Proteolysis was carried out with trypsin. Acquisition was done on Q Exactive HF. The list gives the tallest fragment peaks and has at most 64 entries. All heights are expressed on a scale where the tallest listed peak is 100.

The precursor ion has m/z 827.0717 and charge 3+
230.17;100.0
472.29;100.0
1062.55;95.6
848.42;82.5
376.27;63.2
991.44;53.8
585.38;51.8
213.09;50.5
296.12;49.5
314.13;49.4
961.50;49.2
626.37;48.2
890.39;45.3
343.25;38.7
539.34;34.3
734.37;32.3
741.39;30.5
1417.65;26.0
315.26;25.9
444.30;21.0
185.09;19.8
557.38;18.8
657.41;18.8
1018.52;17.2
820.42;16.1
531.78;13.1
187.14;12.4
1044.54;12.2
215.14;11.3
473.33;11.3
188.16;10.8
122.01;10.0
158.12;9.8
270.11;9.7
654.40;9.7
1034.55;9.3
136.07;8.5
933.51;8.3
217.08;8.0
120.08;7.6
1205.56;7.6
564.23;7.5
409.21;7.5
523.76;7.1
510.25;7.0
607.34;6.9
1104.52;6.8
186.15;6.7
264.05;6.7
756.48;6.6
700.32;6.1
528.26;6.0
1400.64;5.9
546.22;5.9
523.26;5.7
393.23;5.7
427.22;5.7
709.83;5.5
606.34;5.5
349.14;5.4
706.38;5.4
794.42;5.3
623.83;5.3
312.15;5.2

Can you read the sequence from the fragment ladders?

At charge 3+, a precursor m/z of 827.0717 gives a neutral mass of 2478.193 Da.

The y ladder begins at 19.018 (water plus a proton) and is read from the C-terminus:
y1 376.27: +357.25 = K(+229.16)
y2 539.34: +163.07 = Y
y3 626.37: +87.03 = S
y4 741.39: +115.02 = D
y5 890.39: +149.00 = C(+45.99)
y6 991.44: +101.05 = T
y7 1104.52: +113.08 = L/I
y8 1205.56: +101.04 = T
y10 1417.65: +212.09 = possibly D + P
Going from the last y ion to the whole peptide (MH+): 1061.55 = unidentified residues

Beginning at a proton (1.007), read the b ions from the N-terminus:
b1 343.25: +342.24 = L/I with the terminal +229.16
b2 472.29: +129.04 = E
b3 585.38: +113.09 = L/I
b4 734.37: +148.99 = C(+45.99)
b5 848.42: +114.05 = N
b6 961.50: +113.08 = L/I
b7 1062.55: +101.05 = T

So far the sequence reads [TMT6plex]-LELC[Methylthio]NLT{212.09}TLTC[Methylthio]DSYK[TMT6plex], with masses in place of the unread parts. I and L are not distinguished.

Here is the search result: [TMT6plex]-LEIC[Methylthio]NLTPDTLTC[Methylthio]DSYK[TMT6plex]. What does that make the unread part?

- PD: calculated 212.080, observed 212.09
Its calculated mass is 2478.192 Da, and the precursor gives 2478.193.

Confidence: 99%
Fragment matches: {"136.07": "Y immonium", "185.09": "internal-PD-CO", "187.14": "internal-LT-CO", "213.09": "internal-PD", "215.14": "internal-LT", "217.08": "internal-DT", "230.17": "tag ion", "264.05": "internal-C[Methylthio]N", "296.12": "internal-TPD-H2O", "314.13": "internal-TPD", "315.26": "a1", "343.25": "b1", "376.27": "y1", "427.22": "internal-LTPD", "444.30": "a2", "472.29": "b2", "528.26": "internal-PDTLT", "539.34": "y2", "557.38": "a3", "585.38": "b3", "626.37": "y3", "700.32": "y10-H2O++", "706.38": "a4", "734.37": "b4", "741.39": "y4", "820.42": "a5", "848.42": "b5", "890.39": "y5", "933.51": "a6", "961.50": "b6", "991.44": "y6", "1034.55": "a7", "1044.54": "b7-H2O", "1062.55": "b7", "1104.52": "y7", "1205.56": "y8", "1417.65": "y10"}